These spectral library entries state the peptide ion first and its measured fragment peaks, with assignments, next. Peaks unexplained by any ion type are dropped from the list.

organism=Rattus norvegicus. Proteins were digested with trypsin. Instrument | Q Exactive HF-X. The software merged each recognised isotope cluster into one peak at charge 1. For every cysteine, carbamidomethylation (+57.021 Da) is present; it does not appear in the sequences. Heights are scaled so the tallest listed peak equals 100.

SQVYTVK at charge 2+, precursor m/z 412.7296
129.1025:66.0 "y1-H2O"
130.0859:33.7 "y1-NH3"
136.0760:48.7 "imm. Y"
147.1131:100.0 "y1"
216.0970:88.8 "b2"
246.1797:18.1 "y2"
263.1386:31.0 "int. VY"
347.2286:41.2 "y3"
510.2966:32.2 "y4"
609.3560:50.4 "y5"
720.4046:32.6 "y6-NH3"
Confidence: very high

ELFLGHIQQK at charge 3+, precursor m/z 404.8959
101.0716:2.0 "imm. Q"
102.0557:3.1 "a1"
110.0717:8.6 "imm. H"
120.0811:100.0 "imm. F"
129.1024:17.8 "y1-H2O"
130.0858:6.1 "y1-NH3"
147.1129:10.5 "y1"
167.0927:3.5 "int. GH-CO"
195.0875:9.9 "int. GH"
215.1393:9.3 "a2"
225.1223:2.1 "b2-H2O"
233.1646:12.7 "int. LF-CO"
257.1591:2.3 "y2-H2O"
258.1432:3.3 "y2-NH3"
261.1589:2.7 "int. LF"
275.1712:2.1 "y2"
308.1710:9.8 "int. LGH"
385.2209:3.6 "y3-H2O"
386.2071:5.3 "y3-NH3"
403.2288:5.1 "y3"
412.2455:3.6 "y7 2+"
436.2290:2.8 "int. GHIQ"
485.7739:2.3 "y8 2+"
516.3128:7.0 "y4"
653.3757:7.6 "y5"
710.3936:11.6 "y6"
Confidence: very high